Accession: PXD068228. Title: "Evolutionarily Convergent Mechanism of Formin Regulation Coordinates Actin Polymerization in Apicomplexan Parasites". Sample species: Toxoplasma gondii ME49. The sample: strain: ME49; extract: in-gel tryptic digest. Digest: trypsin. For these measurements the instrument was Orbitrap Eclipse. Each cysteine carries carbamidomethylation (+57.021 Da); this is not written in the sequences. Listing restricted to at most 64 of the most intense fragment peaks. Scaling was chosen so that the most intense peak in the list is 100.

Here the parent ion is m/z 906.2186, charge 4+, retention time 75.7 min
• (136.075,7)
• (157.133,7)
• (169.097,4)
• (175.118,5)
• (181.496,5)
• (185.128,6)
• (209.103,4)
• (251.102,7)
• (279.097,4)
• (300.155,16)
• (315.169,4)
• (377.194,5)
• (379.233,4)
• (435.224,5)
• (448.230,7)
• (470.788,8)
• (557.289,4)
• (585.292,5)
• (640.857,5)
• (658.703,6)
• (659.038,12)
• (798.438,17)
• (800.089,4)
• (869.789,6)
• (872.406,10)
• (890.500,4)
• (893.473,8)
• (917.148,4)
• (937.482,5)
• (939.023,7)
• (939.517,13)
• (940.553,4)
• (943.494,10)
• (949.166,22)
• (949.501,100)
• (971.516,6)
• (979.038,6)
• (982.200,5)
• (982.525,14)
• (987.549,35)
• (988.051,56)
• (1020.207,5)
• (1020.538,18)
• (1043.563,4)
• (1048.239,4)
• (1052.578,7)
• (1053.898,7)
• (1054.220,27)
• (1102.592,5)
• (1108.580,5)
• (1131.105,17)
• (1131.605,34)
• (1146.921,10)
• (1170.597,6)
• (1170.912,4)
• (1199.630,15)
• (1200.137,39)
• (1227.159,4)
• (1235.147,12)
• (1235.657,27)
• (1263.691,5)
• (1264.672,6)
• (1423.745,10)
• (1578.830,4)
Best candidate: LADYTNVPAAHAHGTEPPALPFAPGADRNPAILTR (high)
Elemental formula: C162H249N47O48
Monoisotopic mass: 3620.8488 Da
Precursor mass error: -1.0 ppm
Matched intensity: 59%
Observed mass: 3620.845 Da
Order not shown by the fragments: L1-A2, P8-H11, T15-E16, A19-L20, P21-A23, P24-D27, R28-T34
Identified fragments: immonium Y at 136.075, a(2) at 157.133, y(1) at 175.118, b(2) at 185.128, b(3) at 300.155, int(TNV) at 315.169, int(PAAH) at 377.194, int(PPAL) at 379.233, int(PAAHA) at 448.230, y(8)^2+ at 470.788, int(PAAHAH) at 585.292, y(12)^2+ at 640.857, y(19)^3+ at 658.703, y(19)^3+ 13C at 659.038, y(15)^2+ at 798.438, y(23)^3+ at 800.089, y(17)^2+ at 890.500, y(18)^2+ at 939.023, y(18)^2+ 13C at 939.517, y(28)^3+ at 949.166, y(19)-NH3^2+ at 979.038, y(29)^3+ at 982.200, y(19)^2+ at 987.549, y(19)^2+ 13C at 988.051, y(30)^3+ at 1020.207, y(20)-NH3^2+ at 1043.563, y(31)^3+ at 1053.898, y(21)^2+ at 1102.592, y(22)^2+ at 1131.105, y(22)^2+ 13C at 1131.605, y(23)^2+ at 1199.630, y(23)^2+ 13C at 1200.137, y(24)^2+ at 1235.147, y(24)^2+ 13C at 1235.657, y(12)-NH3 at 1263.691, y(15)-NH3 at 1578.830